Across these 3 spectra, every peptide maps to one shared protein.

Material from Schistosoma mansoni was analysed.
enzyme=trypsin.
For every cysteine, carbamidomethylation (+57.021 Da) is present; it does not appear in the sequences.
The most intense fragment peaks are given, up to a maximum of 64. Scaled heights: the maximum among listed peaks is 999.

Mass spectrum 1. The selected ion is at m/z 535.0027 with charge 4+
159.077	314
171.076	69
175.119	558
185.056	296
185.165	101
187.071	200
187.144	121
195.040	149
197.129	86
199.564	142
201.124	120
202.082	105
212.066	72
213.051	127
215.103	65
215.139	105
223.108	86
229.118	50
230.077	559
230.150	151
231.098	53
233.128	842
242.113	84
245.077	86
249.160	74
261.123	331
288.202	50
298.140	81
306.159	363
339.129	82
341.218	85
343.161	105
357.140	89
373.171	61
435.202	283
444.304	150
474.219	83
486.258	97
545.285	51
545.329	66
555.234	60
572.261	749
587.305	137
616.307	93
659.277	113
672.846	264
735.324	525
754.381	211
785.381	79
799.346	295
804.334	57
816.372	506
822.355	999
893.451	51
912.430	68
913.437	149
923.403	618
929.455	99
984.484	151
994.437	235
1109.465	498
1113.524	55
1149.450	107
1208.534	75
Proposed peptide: DNITKEDLVDATSYHEMR 99%
Fragment assignments: 159.077 [internal DA-CO] | 175.119 [y(1)] | 187.071 [internal DA] | 187.144 [internal IT-CO] | 197.129 [internal IT-H2O] | 201.124 [internal DL-CO] | 202.082 [a(2)] | 212.066 [b(2)-H2O] | 213.051 [b(2)-NH3] | 215.103 [internal VD] | 215.139 [internal IT] | 229.118 [internal DL] | 230.077 [b(2)] | 230.150 [internal TK] | 245.077 [internal ED] | 306.159 [y(2)] | 343.161 [b(3)] | 373.171 [internal KED] | 435.202 [y(3)] | 474.219 [internal TKED] | 486.258 [internal KEDL] | 555.234 [y(9)^2] | 572.261 [y(4)] | 735.324 [y(5)] | 799.346 [b(7)-NH3] | 816.372 [b(7)] | 822.355 [y(6)] | 912.430 [b(8)-NH3] | 923.403 [y(7)] | 929.455 [b(8)] | 994.437 [y(8)] | 1109.465 [y(9)] | 1208.534 [y(10)]

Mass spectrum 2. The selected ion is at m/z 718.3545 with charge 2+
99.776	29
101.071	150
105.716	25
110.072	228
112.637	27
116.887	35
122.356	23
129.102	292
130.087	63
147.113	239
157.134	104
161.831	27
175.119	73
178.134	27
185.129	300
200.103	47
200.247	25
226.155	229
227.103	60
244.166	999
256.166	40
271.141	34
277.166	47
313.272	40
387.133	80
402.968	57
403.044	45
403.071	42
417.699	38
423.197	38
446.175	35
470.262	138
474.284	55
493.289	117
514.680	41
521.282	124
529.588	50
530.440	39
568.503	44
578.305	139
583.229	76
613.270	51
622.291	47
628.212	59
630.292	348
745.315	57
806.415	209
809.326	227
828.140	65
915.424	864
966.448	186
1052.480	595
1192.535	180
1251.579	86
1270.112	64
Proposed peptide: IAAQHGIDCPEPK 99%
Fragment assignments: 101.071 [imm(Q)] | 110.072 [imm(H)] | 129.102 [y(1)-H2O] | 130.087 [y(1)-NH3] | 147.113 [y(1)] | 157.134 [a(2)] | 185.129 [b(2)] | 200.103 [internal AQ] | 226.155 [y(2)-H2O] | 227.103 [internal PE] | 244.166 [y(2)] | 256.166 [b(3)] | 271.141 [internal AAQ] | 387.133 [internal CPE] | 423.197 [internal HGID] | 470.262 [y(4)] | 493.289 [a(5)] | 521.282 [b(5)] | 578.305 [b(6)] | 613.270 [y(5)-NH3] | 630.292 [y(5)] | 745.315 [y(6)] | 806.415 [b(8)] | 915.424 [y(8)] | 966.448 [b(9)] | 1052.480 [y(9)] | 1192.535 [b(11)] | 1251.579 [y(11)]

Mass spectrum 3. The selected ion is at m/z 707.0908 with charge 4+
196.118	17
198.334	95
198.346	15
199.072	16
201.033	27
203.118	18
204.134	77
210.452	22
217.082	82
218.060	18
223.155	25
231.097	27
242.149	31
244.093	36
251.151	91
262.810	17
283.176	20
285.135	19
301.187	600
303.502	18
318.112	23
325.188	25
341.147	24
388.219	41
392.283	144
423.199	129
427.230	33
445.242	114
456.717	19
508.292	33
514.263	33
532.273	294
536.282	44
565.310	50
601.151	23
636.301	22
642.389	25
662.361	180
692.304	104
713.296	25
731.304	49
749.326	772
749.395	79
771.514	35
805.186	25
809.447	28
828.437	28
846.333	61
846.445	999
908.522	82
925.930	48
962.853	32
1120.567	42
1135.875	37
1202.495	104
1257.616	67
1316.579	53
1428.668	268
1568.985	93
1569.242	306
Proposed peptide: SETEFHDINEIIHLGDIIGCSGSPGK 99%
Fragment assignments: 199.072 [b(2)-H2O] | 204.134 [y(2)] | 217.082 [b(2)] | 218.060 [internal GC] | 223.155 [internal IH-CO] | 231.097 [internal ET] | 244.093 [internal NE] | 251.151 [internal IH] | 283.176 [y(3)-H2O] | 285.135 [internal FH] | 301.187 [y(3)] | 388.219 [y(4)] | 423.199 [y(9)-NH3^2] | 427.230 [y(5)-H2O] | 445.242 [y(5)] | 514.263 [y(6)-H2O] | 532.273 [y(6)] | 692.304 [y(7)] | 713.296 [b(6)-H2O] | 731.304 [b(6)] | 749.326 [y(8)] | 846.333 [b(7)] | 925.930 [b(16)^2] | 1202.495 [b(10)] | 1428.668 [b(12)]
Probably mixed in: LKNEPNLVLAAMDATANDVPSPYQVR, 4+, precursor 707.37. Ions: 565.310 [y(4)] | 662.361 [y(5)] | 749.395 [y(6)] | 809.447 [b(7)] | 846.445 [y(7)] | 908.522 [b(8)]

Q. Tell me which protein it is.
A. Lysine--tRNA ligase (A0A3Q0KK01).

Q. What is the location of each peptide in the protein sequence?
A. DNITKEDLVDATSYHEMR (23-40), SETEFHDINEIIHLGDIIGCSGSPGK (125-150), IAAQHGIDCPEPK (386-398).

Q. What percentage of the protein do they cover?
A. In residues: 57 of 634, or 9%.